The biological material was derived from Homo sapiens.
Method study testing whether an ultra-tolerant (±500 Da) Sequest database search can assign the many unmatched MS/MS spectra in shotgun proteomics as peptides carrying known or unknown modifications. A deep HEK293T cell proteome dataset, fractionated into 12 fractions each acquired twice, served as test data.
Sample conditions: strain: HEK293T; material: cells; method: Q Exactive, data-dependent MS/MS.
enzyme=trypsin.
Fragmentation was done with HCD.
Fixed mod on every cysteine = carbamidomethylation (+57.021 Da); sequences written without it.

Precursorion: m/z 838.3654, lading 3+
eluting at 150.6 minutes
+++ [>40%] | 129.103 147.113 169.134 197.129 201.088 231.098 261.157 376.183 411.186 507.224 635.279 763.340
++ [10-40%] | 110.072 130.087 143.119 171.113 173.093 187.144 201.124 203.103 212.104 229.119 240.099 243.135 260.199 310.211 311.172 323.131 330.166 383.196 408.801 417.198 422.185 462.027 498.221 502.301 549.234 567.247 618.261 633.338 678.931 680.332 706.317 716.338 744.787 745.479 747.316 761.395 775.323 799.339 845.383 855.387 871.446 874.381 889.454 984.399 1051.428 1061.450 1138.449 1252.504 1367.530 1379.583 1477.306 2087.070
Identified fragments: {"147.113": "y1 +K", "261.157": "y2 +N", "376.183": "y3 +D", "507.224": "y4 +M", "635.279": "y5 +Q", "706.317": "y6 +A", "763.340": "y7 +G", "1051.428": "y9 +CQ", "1252.504": "y11 +NS", "1367.530": "y12 +D", "201.088": "b2 +EA", "716.338": "b7", "845.383": "b8 +E", "129.103": "y1-H2O", "130.087": "y1-NH3", "618.261": "y5-NH3", "874.381": "y8-NH3", "411.186": "b4-H2O", "498.221": "b5-H2O", "173.093": "a2", "201.124": "SL internal", "229.119": "LD internal", "243.135": "LE internal", "330.166": "SLE internal", "417.198": "SSLE internal"}
ID: EALDSSLESTLDNSCQGAQMDNK
ID confidence: confident
PTMs: only the fixed ones
Theoretical neutral mass: 2512.0694 Da
Share of listed intensity explained: 57%
Cleavages seen: 13 of 22
Organism: Homo sapiens
Precursor neutral mass: 2512.074 Da
Order not fixed by the main ion series: E1-A2, L3-L7, S9-L11, N13-S14, C15-Q16